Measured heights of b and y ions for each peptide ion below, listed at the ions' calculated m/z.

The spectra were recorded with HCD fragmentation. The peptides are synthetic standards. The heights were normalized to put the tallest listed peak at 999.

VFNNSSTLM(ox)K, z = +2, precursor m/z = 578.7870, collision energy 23
910.430 999 (y8)
247.144 428 (b2)
529.253 329 (y9++)
796.387 223 (y7)
682.344 195 (y6)
595.312 151 (y5)
455.719 143 (y8++)
1057.498 120 (y9)
361.187 81 (b3)
294.148 77 (y2)
147.113 67 (y1)
508.280 59 (y4)
475.230 56 (b4)
562.262 50 (b5)
407.232 44 (y3)
1010.461 22 (b9)
863.426 12 (b8)

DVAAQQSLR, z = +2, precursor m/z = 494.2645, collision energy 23
773.426 999 (y7)
215.103 484 (b2)
702.389 455 (y6)
387.217 381 (y7++)
631.352 367 (y5)
286.140 304 (b3)
503.294 209 (y4)
357.177 123 (b4)
375.235 100 (y3)
316.180 79 (y5++)
175.119 44 (y1)
485.235 41 (b5)
351.698 38 (y6++)
288.203 28 (y2)
613.294 23 (b6)
436.751 22 (y8++)
813.410 10 (b8)
700.326 9 (b7)

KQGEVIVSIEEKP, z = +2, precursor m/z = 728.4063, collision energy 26
1212.647 999 (b11)
754.446 786 (b7)
1083.604 711 (b10)
670.875 509 (b12++)
116.071 465 (y1)
542.293 427 (b5)
542.306 427 (b10++)
655.377 398 (b6)
954.562 379 (b9)
244.166 309 (y2)
801.435 235 (y7)
841.478 230 (b8)
702.367 222 (y6)
373.208 203 (y3)
502.251 180 (y4)
1013.588 133 (y9)
914.519 104 (y8)
421.243 88 (b8++)
443.225 75 (b4)

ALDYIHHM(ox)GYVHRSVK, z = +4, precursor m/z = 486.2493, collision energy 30
586.623 999 (y14+++)
683.844 415 (y11++)
615.314 293 (y10++)
548.281 222 (y13+++)
185.128 189 (b2)
624.318 154 (y15+++)
626.373 140 (y5)
456.231 129 (y11+++)
740.385 123 (y12++)
493.926 118 (y12+++)
725.442 71 (y6)
147.113 66 (y1)
546.785 60 (y9++)
945.526 51 (y8)
879.431 49 (y14++)
300.155 46 (b3)
489.314 43 (y4)
473.267 41 (y8++)
313.690 39 (y5++)
821.917 36 (y13++)
363.224 20 (y6++)
485.228 19 (b12+++)
1092.562 18 (y9)
410.545 16 (y10+++)
888.505 10 (y7)
333.213 9 (y3)
246.181 7 (y2)

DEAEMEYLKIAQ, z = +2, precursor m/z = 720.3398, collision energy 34
245.077 999 (b2)
316.114 458 (b3)
147.076 413 (y1)
459.293 305 (y4)
218.114 267 (y2)
445.157 241 (b4)
735.440 143 (y6)
572.377 140 (y5)
864.483 97 (y7)
995.523 85 (y8)
705.240 71 (b6)
868.303 59 (b7)
576.197 48 (b5)
331.198 40 (y3)
1222.566 35 (b10)
981.387 31 (b8)
1124.566 28 (y9)
1195.603 17 (y10)
1293.603 11 (b11)
498.265 7 (y8++)

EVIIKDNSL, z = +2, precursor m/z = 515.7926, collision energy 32
576.299 999 (y5)
689.383 757 (y6)
802.467 536 (y7)
229.118 433 (b2)
132.102 269 (y1)
219.134 150 (y2)
342.202 85 (b3)
401.737 34 (y7++)
448.204 28 (y4)
812.451 20 (b7)
901.535 19 (y8)
899.483 19 (b8)
333.177 17 (y3)
698.408 12 (b6)
455.286 8 (b4)
345.195 7 (y6++)

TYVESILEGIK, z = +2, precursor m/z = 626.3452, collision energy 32
265.118 999 (b2)
987.572 776 (y9)
888.504 618 (y8)
759.461 443 (y7)
317.218 325 (y3)
559.345 248 (y5)
446.261 240 (y4)
147.113 138 (y1)
364.187 113 (b3)
672.429 109 (y6)
260.197 58 (y2)
493.229 27 (b4)
1150.635 25 (y10)
580.261 11 (b5)

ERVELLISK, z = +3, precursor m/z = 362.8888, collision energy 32
234.145 999 (y2)
514.262 990 (b4)
147.113 458 (y1)
347.229 436 (y3)
627.346 408 (b5)
286.151 183 (b2)
460.313 148 (y4)
385.219 117 (b3)
740.430 64 (b6)
230.660 26 (y4++)